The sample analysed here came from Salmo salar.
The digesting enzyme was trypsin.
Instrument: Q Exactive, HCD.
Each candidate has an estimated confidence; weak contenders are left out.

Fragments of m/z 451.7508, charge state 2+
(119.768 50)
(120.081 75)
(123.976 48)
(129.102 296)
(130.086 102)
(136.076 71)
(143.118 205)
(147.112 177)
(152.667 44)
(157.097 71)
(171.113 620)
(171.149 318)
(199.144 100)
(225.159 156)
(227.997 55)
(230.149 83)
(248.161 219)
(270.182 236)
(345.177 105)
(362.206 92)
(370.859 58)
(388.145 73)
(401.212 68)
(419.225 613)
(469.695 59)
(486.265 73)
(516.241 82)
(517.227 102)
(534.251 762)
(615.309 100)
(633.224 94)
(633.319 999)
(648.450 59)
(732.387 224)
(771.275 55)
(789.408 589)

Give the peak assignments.
* 129.102 = y1-H2O
* 130.086 = y1-NH3
* 143.118 = a2
* 147.112 = y1
* 157.097 = internal-GV
* 171.113 = b2
* 171.149 = internal-VV-CO
* 199.144 = internal-VV
* 230.149 = y2-H2O
* 248.161 = y2
* 270.182 = b3
* 345.177 = y3-NH3
* 362.206 = y3
* 388.145 = internal-DGNT
* 401.212 = y4-H2O
* 419.225 = y4
* 516.241 = y5-H2O
* 517.227 = y5-NH3
* 534.251 = y5
* 615.309 = y6-H2O
* 633.319 = y6
* 732.387 = y7
* 789.408 = y8

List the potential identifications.
LGVVDGNTK
How sure: 99%
Other contenders: none

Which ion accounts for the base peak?
m/z 633.319 is y6: the last 6 residues (VDGNTK), charge 1+.